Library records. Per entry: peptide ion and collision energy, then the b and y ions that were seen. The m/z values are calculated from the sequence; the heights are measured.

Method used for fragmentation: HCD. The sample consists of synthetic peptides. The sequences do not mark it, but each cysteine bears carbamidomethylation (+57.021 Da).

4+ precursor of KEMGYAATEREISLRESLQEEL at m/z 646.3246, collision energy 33
```
132.102(1000) = y1
258.145(103) = b2
261.145(67) = y2
389.185(87) = b3
390.187(32) = y3
446.207(28) = b4
502.256(13) = y8^2
569.271(19) = b10^2
609.270(60) = b5
622.312(28) = b16^3
631.330(21) = y5
633.793(19) = b11^2
651.323(156) = b17^3
689.018(445) = b18^3
690.335(29) = b12^2
723.378(26) = y12^2
731.704(682) = b19^3
732.038(743) = y19^3
733.851(18) = b13^2
774.718(699) = b20^3
775.718(221) = y20^3
817.732(408) = b21^3
818.732(184) = y21^3
1033.023(362) = b18^2
1097.052(37) = b19^2
1097.553(324) = y19^2
1161.573(24) = b20^2
```

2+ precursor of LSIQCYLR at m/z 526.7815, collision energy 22
```
175.119(155) = y1
201.123(427) = b2
288.203(75) = y2
314.207(55) = b3
370.181(128) = y5^2
426.723(1000) = y6^2
442.266(126) = b4
451.266(127) = y3
470.239(193) = y7^2
602.297(29) = b5
611.297(583) = y4
739.356(875) = y5
765.360(21) = b6
852.440(466) = y6
878.444(26) = b7
939.472(369) = y7
```

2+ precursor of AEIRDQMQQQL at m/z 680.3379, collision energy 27
```
132.102(43) = y1
201.087(149) = b2
260.160(237) = y2
314.171(28) = b3
357.182(27) = b6^2
388.219(102) = y3
422.703(53) = b7^2
470.272(120) = b4
486.732(213) = b8^2
516.278(31) = y4
550.761(317) = b9^2
585.299(91) = b5
614.791(244) = b10^2
713.358(294) = b6
844.398(713) = b7
972.457(1000) = b8
1046.505(41) = y8
1100.515(755) = b9
1159.589(42) = y9
1228.574(36) = b10
```

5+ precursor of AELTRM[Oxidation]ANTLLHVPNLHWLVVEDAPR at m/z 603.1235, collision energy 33
```
136.589(27) = y2^2
175.119(212) = y1
201.087(937) = b2
272.172(469) = y2
314.171(49) = b3
343.209(1000) = y3
343.677(46) = y6^2
456.575(23) = b12^3
458.236(818) = y4
502.745(53) = b9^2
559.287(27) = b10^2
571.320(52) = b5
587.278(906) = y5
594.653(99) = y15^3
611.322(120) = y10^2
632.348(74) = y16^3
643.344(298) = b17^3
684.359(227) = b12^2
686.347(976) = y6
705.370(373) = b18^3
733.893(223) = b13^2
743.065(243) = b19^3
765.418(70) = y20^3
773.412(856) = y13^2
776.088(100) = b20^3
782.419(41) = b14^2
785.415(876) = y7
822.946(174) = y14^2
839.441(73) = b15^2
891.476(151) = y15^2
895.983(264) = b16^2
898.499(631) = y8
948.018(91) = y16^2
964.512(146) = b17^2
1084.579(341) = y9
1117.567(34) = b10
1221.637(70) = y10
1230.651(76) = b11
1545.817(58) = y13
```

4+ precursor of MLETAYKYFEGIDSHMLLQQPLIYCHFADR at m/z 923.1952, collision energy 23
```
175.119(416) = y1
245.132(256) = b2
361.183(97) = y3
374.174(81) = b3
403.174(116) = y6^2
484.706(419) = y7^2
508.251(151) = y4
541.248(165) = y8^2
546.259(159) = b5
645.310(250) = y5
646.316(730) = y10^2
681.341(105) = y16^3
709.323(110) = b6
710.346(550) = y11^2
710.352(550) = y17^3
715.013(89) = b18^3
757.699(223) = b19^3
774.375(145) = y12^2
800.385(274) = b20^3
830.917(468) = y13^2
848.411(450) = y21^3
870.431(225) = b22^3
887.459(571) = y14^2
893.411(579) = b15^2
897.433(229) = y22^3
951.788(188) = y23^3
952.979(312) = y15^2
958.932(399) = b16^2
968.404(1000) = y7
994.486(162) = y24^3
1000.481(183) = b8
1015.474(415) = b17^2
1072.016(189) = b18^2
1072.520(633) = y26^3
1081.488(436) = y8
1136.045(307) = b19^2
1149.216(218) = y28^3
1200.074(605) = b20^2
1276.592(233) = b10
1291.625(415) = y10
```

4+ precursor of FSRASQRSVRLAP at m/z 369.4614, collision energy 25
```
116.071(60) = y1
187.108(5) = y2
392.551(36) = b10^3
399.751(3) = y7^2
414.246(35) = y11^3
430.246(26) = b11^3
443.257(1000) = y12^3
453.925(121) = b12^3
463.780(11) = y8^2
507.296(11) = y9^2
542.815(14) = y10^2
642.393(4) = y6
```

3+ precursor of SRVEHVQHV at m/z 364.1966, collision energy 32
```
118.086(433) = y1
244.140(359) = b2
255.145(802) = y2
305.159(786) = b5^2
310.169(221) = y5^2
383.204(203) = y3
418.722(168) = b7^2
472.251(1000) = b4
609.310(963) = b5
708.379(520) = b6
836.437(555) = b7
```

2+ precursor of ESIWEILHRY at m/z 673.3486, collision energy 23
```
182.081(20) = y1
217.082(130) = b2
330.166(194) = b3
338.182(420) = y2
415.730(20) = y6^2
475.241(592) = y3
508.769(573) = y7^2
516.245(148) = b4
565.311(406) = y8^2
582.812(1000) = b9^2
588.325(558) = y4
608.827(280) = y9^2
645.288(200) = b5
701.409(471) = y5
758.372(147) = b6
830.452(443) = y6
871.456(74) = b7
1008.515(156) = b8
1016.531(463) = y7
```

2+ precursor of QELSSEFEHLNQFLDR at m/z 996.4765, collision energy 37
```
175.119(917) = y1
258.108(727) = b2
290.146(168) = y2
371.193(282) = b3
403.230(187) = y3
521.775(164) = y8^2
550.298(309) = y4
659.831(30) = y10^2
678.357(237) = y5
792.400(892) = y6
811.384(39) = y13^2
905.484(867) = y7
1042.543(1000) = y8
1171.585(466) = y9
1318.654(607) = y10
1447.696(330) = y11
1534.729(260) = y12
1621.760(328) = y13
1734.845(148) = y14
```

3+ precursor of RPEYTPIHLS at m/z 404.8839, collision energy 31
```
110.071(510) = Imm-H
192.106(11) = b3^2
219.134(47) = y2
254.161(326) = b2
283.668(161) = y5^2
324.161(60) = b5^2
334.192(12) = y6^2
356.193(403) = y3
383.204(1000) = b3
469.277(75) = y4
546.267(767) = b4
566.330(350) = y5
647.315(76) = b5
667.377(20) = y6
```

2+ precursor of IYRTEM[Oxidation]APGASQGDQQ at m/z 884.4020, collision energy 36
```
147.076(865) = y1
275.135(223) = y2
277.155(51) = b2
390.162(98) = y3
433.256(355) = b3
447.183(168) = y4
518.250(64) = b9^2
534.303(57) = b4
553.769(89) = b10^2
575.242(79) = y5
662.274(86) = y6
663.346(768) = b5
810.381(643) = b6
881.419(1000) = b7
887.385(479) = y9
958.422(54) = y10
978.471(53) = b8
1035.493(256) = b9
1106.530(618) = b10
1193.562(252) = b11
1321.620(166) = b12
1378.642(82) = b13
1493.669(191) = b14
```

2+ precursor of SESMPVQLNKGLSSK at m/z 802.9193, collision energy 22
```
234.145(38) = y2
304.114(317) = b3
321.177(151) = y3
491.282(67) = y5
585.846(1000) = y11^2
631.276(55) = b6
651.366(230) = y12^2
694.882(720) = y13^2
733.420(112) = y7
846.504(131) = y8
974.563(139) = y9
1170.684(931) = y11
1284.662(123) = b12
1371.694(61) = b13
```

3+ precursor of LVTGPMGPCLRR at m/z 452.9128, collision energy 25
```
175.119(16) = y1
213.160(85) = b2
314.207(8) = b3
351.197(4) = y5^2
371.229(4) = b4
379.708(9) = y6^2
445.228(5) = y7^2
493.755(72) = y8^2
522.266(116) = y9^2
572.789(1000) = y10^2
622.324(104) = y11^2
758.409(2) = y6
```